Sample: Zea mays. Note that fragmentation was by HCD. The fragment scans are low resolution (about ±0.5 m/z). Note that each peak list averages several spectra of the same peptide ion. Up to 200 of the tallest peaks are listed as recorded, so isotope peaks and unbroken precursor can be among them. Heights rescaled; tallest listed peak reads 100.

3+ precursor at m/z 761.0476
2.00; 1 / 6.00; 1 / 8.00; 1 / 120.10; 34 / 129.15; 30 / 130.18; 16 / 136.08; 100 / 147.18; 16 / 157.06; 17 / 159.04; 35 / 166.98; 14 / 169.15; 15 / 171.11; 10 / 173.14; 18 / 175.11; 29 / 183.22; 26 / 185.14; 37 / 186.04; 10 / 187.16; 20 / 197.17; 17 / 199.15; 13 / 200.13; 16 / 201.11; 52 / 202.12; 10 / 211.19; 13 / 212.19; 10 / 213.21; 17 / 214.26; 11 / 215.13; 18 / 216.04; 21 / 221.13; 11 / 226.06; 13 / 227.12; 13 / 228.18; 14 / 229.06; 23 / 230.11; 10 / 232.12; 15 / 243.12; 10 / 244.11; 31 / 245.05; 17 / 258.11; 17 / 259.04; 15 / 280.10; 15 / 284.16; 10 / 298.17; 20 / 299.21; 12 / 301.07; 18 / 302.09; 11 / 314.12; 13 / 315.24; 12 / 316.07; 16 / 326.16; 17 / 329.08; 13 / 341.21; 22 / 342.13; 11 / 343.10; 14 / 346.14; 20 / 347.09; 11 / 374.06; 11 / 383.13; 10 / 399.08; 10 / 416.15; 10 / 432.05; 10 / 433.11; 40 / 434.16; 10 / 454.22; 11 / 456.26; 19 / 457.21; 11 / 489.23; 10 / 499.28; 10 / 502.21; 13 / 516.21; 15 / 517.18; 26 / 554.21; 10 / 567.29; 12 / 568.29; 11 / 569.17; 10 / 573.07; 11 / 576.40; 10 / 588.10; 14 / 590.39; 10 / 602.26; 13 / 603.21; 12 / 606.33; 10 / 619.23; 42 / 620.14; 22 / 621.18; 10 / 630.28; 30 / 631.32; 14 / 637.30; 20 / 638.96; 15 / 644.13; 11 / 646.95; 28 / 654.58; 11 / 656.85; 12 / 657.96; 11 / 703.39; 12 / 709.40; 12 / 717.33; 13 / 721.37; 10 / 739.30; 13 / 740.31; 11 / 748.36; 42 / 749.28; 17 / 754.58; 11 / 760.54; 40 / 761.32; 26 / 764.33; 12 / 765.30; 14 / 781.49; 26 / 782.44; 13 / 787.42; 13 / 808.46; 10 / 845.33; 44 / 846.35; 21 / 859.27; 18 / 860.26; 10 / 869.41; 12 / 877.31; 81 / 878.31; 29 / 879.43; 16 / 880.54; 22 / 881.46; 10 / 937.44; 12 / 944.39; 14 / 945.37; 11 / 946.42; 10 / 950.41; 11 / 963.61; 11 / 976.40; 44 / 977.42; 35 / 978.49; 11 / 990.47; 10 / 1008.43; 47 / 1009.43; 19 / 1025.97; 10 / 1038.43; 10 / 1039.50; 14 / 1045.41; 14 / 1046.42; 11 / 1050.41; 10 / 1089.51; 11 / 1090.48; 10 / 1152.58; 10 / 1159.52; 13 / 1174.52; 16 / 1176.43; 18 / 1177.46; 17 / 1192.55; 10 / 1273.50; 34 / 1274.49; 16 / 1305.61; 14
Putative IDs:
1. KGSIMISQYPSLVEEWSNGR - very high
Modifications: none | Molecular formula: C100H157N27O32S | Bonds covered: 15 of 19
What each peak is: immonium Y = 136.08 | y7 = 877.31 | b9 = 1008.43 | y8 = 976.40 | b8 = 845.33 | y5 = 619.23 | y6 = 748.36 | y4 = 433.11 | immonium W = 159.04 | y8 isotope = 977.42 | y11 = 1273.50 | b6 = 630.28 | y7 isotope = 878.31 | y1 = 175.11 | b5 = 517.18 | y5 isotope = 620.14 | b8 isotope = 846.35 | y11^2 = 637.30 | y3 = 346.14 | b9 isotope = 1009.43 | y7-H2O = 859.27 | y10 = 1176.43 | y1-H2O = 157.06 | y6 isotope = 749.28 | y11 isotope = 1274.49 | y2 = 232.12 | b6 isotope = 631.32 | b12 = 1305.61 | b7 = 717.33 | y3-NH3 = 329.08 | y9 = 1089.51 | b9-H2O = 990.47 | b11 = 1192.55 | y4-NH3 = 416.15 | y4 isotope = 434.16